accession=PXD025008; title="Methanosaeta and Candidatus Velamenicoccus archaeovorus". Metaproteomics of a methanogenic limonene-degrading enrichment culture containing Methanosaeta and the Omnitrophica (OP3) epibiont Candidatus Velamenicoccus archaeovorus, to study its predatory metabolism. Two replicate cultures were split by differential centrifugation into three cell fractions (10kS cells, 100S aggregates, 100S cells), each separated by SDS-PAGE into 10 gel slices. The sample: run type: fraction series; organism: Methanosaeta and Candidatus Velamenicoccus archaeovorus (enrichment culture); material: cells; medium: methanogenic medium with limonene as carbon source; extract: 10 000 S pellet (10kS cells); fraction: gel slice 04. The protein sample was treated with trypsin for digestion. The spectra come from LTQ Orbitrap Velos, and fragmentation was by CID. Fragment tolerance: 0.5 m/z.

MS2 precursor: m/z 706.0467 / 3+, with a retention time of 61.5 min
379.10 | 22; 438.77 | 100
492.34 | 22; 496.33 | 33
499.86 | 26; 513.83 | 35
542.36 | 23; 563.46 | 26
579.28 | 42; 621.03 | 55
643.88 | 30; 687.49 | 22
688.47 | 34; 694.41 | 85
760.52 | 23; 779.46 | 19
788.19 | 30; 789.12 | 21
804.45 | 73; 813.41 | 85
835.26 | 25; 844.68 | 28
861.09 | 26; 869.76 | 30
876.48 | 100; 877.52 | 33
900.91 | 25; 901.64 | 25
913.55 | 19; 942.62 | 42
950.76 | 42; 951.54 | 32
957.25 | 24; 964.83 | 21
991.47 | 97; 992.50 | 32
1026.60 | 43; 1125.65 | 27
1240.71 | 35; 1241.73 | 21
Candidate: SEVLLKENIVDPSLEAFGR
Posterior probability: 0.99
Calculated monoisotopic mass: 2115.1212 Da | Error: -1.4 ppm | Bond coverage: 11 of 18 | Measured neutral mass: 2115.118 Da
Assigned peaks: 379.10 is y3, 438.77 is y8(2+), 496.33 is y9(2+), 513.83 is b9(2+), 542.36 is b5, 563.46 is b10(2+) or y15(3+), 579.28 is y5, 621.03 is b11(2+), 760.52 is b14-H2O(2+), 779.46 is y7, 788.19 is y14(2+), 844.68 is y15(2+), 869.76 is b16(2+), 876.48 is y8, 877.52 is y8 M+1, 900.91 is y16(2+), 913.55 is b8, 950.76 is y17(2+), 991.47 is y9, 992.50 is y9 M+1, 1026.60 is b9, 1125.65 is b10, 1240.71 is b11, 1241.73 is b11 M+1